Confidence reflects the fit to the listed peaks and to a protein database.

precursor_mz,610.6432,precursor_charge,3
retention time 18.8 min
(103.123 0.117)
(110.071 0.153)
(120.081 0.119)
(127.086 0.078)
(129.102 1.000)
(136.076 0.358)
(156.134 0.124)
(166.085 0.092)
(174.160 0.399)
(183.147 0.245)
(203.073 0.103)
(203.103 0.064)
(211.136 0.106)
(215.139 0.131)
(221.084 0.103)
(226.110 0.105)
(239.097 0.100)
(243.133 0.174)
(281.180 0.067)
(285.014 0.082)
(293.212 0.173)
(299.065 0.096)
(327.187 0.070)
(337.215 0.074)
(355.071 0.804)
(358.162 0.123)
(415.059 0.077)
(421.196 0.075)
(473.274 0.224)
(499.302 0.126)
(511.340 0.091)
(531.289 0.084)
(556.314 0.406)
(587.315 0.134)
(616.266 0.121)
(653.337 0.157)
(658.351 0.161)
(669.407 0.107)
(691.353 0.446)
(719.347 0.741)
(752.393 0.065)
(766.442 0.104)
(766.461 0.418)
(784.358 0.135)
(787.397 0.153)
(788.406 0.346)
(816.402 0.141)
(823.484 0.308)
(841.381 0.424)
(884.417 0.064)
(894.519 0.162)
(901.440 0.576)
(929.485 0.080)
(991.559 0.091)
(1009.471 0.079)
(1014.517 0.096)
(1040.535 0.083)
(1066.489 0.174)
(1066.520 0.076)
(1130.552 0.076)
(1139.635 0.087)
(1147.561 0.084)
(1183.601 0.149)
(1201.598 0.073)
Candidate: GRN[Deamidated]GLGYPINEANPAASK
Probability correct: 80%
Measured neutral mass: 1828.908 Da
Interpreted peaks:
473.274 → y5
587.315 → y6
658.351 → y7
787.397 → y8
901.440 → y9
1014.517 → y10
719.347 → b7
816.402 → b8
929.485 → b9
129.102 → y1-H2O
884.417 → y9-NH3
691.353 → a7
788.406 → a8
136.076 → Imm-Y

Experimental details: Proteolytic enzyme: trypsin.